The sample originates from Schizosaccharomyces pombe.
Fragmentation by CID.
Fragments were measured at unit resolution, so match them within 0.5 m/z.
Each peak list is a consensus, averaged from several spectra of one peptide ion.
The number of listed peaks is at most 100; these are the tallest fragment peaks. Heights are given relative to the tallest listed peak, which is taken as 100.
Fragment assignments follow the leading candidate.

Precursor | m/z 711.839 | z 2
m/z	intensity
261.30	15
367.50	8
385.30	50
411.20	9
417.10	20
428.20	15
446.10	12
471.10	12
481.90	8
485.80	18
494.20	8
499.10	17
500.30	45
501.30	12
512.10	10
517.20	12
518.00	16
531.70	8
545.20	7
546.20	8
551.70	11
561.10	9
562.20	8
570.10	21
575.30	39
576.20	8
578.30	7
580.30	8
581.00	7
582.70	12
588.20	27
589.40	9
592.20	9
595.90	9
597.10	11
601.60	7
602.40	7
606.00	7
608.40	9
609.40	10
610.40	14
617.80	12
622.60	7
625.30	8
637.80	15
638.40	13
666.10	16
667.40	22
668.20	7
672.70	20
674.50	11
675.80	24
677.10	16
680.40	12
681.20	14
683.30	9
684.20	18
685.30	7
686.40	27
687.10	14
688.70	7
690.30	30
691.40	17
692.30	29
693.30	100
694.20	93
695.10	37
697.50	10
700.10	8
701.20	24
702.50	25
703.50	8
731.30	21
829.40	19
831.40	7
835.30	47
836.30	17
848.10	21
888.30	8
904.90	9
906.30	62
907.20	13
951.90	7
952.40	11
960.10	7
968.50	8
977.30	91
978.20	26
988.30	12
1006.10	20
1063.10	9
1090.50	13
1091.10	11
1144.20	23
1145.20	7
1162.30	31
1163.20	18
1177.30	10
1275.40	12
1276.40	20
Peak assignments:
* 417.10 = y4
* 518.00 = y5
* 575.30 = y6
* 835.30 = y8
* 906.30 = y9
* 977.30 = y10
* 1090.50 = y11
* 1177.30 = y12
* 617.80 = y13++
* 683.30 = y14++
* 446.10 = b5
* 517.20 = b6
* 588.20 = b7
* 848.10 = b9
* 1162.30 = b13
* 1276.40 = b14
* 428.20 = b5-H2O
* 499.10 = b6-H2O
* 570.10 = b7-H2O
* 701.20 = b8-H2O
* 988.30 = b11-H2O
* 576.20 = y6 iso1
* 836.30 = y8 iso1
* 907.20 = y9 iso1
* 978.20 = y10 iso1
* 1163.20 = b13 iso1
Likeliest peptide: GMGSIAAMEGTGVNK 99%
Mods: none
Theoretical neutral mass: 1421.6643 Da
Share of listed intensity explained: 34%
Bond coverage: 12 of 14
Organism: Schizosaccharomyces pombe
Order not shown by the fragments: M8-E9, G12-V13